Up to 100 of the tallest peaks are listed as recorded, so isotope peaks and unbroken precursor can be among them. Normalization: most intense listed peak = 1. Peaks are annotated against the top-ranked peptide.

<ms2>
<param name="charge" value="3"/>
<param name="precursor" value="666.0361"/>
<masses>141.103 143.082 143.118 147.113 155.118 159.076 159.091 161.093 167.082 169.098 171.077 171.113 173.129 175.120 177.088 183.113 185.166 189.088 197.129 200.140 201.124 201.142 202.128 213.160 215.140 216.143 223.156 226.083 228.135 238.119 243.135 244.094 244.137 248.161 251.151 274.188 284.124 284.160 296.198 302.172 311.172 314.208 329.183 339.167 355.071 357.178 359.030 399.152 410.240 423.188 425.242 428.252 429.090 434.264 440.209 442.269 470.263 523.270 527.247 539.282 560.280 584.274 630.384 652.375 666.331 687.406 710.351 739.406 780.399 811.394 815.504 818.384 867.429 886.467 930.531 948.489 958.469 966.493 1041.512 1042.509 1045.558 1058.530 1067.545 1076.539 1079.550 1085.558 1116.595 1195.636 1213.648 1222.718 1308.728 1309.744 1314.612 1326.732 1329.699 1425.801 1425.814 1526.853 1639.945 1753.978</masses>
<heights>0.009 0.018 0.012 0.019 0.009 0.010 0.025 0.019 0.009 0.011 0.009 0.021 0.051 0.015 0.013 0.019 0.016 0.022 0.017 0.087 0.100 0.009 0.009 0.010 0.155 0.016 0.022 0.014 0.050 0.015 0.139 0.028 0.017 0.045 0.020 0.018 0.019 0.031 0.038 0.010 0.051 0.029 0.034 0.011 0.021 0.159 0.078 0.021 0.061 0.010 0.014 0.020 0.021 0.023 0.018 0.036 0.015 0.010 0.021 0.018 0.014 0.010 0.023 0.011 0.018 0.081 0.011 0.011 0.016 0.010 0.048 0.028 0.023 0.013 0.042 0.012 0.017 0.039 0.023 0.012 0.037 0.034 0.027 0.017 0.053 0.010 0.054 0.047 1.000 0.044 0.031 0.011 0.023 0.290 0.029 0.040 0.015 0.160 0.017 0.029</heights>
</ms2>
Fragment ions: 141.103 (internal PA-CO); 147.113 (y1); 169.098 (internal PA); 173.129 (internal TV-CO); 183.113 (internal TV-H2O); 185.166 (internal VL-CO); 197.129 (internal PV); 200.140 (internal NI-CO); 201.124 (internal TV); 201.142 (internal NI-CO+i); 202.128 (internal TV+i); 213.160 (internal VL); 215.140 (a2); 216.143 (a2+i); 226.083 (internal EN-H2O); 228.135 (internal NI); 243.135 (b2); 244.094 (internal EN); 244.137 (b2+i); 248.161 (y2); 284.124 (internal PAD); 284.160 (internal PVS); 296.198 (internal ITV-H2O); 314.208 (internal ITV); 329.183 (a3); 339.167 (b3-H2O); 357.178 (b3); 399.152 (internal PADD); 428.252 (internal NITV); 434.264 (y4); 442.269 (a4); 470.263 (b4); 527.247 (internal PADDK); 584.274 (internal PADDKG); 630.384 (y6); 652.375 (b6-H2O); 687.406 (y7); 815.504 (y8); 930.531 (y9); 1045.558 (y10); 1116.595 (y11); 1195.636 (y12-H2O); 1213.648 (y12); 1308.728 (y13-H2O); 1326.732 (y13); 1425.801 (y14); 1526.853 (y15); 1639.945 (y16); 1753.978 (y17)
First choice: LENITVLPADDKGPVSVTK (confidence 0.99)
PTMs: none
Chemical formula: C88H150N22O30
Monoisotopic mass: 1995.0888 Da
Error: -1.2 ppm
Share of listed intensity explained: 75%
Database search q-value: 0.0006
Source protein: Valine--tRNA ligase (valS, A0A7H8UDD4)
Location: 850-868
Observed mass: 1995.086 Da

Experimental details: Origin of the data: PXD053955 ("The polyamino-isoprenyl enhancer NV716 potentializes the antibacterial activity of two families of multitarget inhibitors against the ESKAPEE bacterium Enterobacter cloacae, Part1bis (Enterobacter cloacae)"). The sample material stems from Enterobacter cloacae. Experimental condition: strain: ATCC 23355; material: cell lysate; extract: streptavidin enrichment of click-labelled proteins. The proteins were cleaved with trypsin. Recorded on Q Exactive Plus. Fragment peaks have been charge-reduced to 1+ wherever their charge could be determined.